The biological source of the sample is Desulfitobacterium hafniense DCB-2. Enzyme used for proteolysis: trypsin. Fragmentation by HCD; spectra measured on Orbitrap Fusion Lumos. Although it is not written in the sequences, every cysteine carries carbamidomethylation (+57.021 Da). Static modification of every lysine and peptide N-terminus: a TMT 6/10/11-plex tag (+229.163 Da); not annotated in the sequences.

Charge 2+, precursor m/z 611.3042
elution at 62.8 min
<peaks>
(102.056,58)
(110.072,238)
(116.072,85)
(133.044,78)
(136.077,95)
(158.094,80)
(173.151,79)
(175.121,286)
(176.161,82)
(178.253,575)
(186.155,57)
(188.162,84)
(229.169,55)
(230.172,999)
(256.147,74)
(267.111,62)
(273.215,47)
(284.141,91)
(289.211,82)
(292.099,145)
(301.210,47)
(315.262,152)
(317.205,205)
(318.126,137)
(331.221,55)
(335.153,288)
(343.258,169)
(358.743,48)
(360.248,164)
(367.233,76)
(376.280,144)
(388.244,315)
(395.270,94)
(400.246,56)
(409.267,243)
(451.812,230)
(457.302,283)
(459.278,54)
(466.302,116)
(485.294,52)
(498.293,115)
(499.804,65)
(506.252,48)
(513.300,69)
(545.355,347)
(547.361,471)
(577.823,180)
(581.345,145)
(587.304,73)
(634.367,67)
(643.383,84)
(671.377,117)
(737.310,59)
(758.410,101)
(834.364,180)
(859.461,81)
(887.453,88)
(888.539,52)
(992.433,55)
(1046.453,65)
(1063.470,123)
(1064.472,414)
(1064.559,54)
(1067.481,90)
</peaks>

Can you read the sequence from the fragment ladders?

For the precursor at m/z 611.3042 in charge state 2+, the neutral mass is 1220.594 Da.

The y ions, taken from the C-terminus, build up from water plus a proton (19.018):
y1 175.121: +156.103 = R
y2 335.153: +160.032 = C(+57.02)
y? 737.310: +402.157 = a gap that this step does not resolve
y? 834.364: +97.054 = P
How far from the last y ion to MH+? 387.24 = a gap, perhaps A + S, or G + T, after taking off the terminal +229.16

The b ions, taken from the N-terminus, build up from a proton (1.007):
b1 317.205: +316.198 = S with the terminal +229.16
b2 388.244: +71.039 = A
b3 485.294: +97.050 = P
b4 671.377: +186.083 = W
b5 758.410: +87.033 = S
b6 887.453: +129.043 = E
Interval from the last b ion to the full peptide (MH+ less H2O): 316.14 = a gap, perhaps C(+57.02) + R

The sequence assigned to this spectrum is SAPWSECR, and its computed mass is 1220.581 Da.

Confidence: almost certain
Ions assigned:
102.056	imm. E
133.044	imm. C(cam)
158.094	y1-NH3
175.121	y1
230.172	cleaved tag
267.111	y4-H2O(2+)
289.211	a1
317.205	b1
318.126	y2-NH3
335.153	y2
360.248	a2
388.244	b2
457.302	a3
485.294	b3
643.383	a4
671.377	b4
737.310	y5
758.410	b5
834.364	y6
859.461	a6
887.453	b6